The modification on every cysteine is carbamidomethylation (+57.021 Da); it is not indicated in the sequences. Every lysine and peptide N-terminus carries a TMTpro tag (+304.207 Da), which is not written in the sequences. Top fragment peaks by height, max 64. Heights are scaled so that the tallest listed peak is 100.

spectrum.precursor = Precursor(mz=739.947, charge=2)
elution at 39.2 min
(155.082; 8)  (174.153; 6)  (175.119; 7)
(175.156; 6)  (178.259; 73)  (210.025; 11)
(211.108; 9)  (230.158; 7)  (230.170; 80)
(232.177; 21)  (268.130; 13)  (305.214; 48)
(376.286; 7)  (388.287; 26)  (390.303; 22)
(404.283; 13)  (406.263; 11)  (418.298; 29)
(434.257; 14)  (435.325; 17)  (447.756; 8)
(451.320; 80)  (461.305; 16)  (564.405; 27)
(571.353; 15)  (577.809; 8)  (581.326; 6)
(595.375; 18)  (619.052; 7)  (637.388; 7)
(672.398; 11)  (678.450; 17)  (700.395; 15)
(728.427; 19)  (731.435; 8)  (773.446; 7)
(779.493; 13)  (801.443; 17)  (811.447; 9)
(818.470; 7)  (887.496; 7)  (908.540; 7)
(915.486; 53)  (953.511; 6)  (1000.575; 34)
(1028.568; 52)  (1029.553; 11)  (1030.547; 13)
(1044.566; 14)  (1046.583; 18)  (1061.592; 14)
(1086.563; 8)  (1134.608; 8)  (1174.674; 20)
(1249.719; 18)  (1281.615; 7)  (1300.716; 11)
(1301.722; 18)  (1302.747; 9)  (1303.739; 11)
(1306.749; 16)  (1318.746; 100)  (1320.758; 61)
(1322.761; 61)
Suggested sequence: IH[Oxidation]ETNLK [0.90]
Molecular formula: C53[13C]14H113N13[15N]4O19
Calculated mass: 1477.8750 Da
Matched intensity: 37%
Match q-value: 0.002
Residues whose order the peaks leave open: none
Interpreted peaks:
- y1, 451.320
- b5, 915.486
- b6, 1028.568
- tag ion, 305.214
- a6, 1000.575
- b1, 418.298
- y2, 564.405
- a1, 390.303
- y3, 678.450
- b4, 801.443
- b2, 571.353
- b3, 700.395
- y6-17, 1044.566
- y6, 1061.592
- y4, 779.493
- a3, 672.398
- prec-17^2, 731.435
- y5, 908.540
- a4, 773.446
- a5, 887.496

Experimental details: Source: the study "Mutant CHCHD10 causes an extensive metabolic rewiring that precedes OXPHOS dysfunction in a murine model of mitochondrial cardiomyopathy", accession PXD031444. Source organism: Mus musculus. Recorded for this sample: material: heart. Proteins were digested with trypsin. Setup: Orbitrap Fusion Lumos, HCD.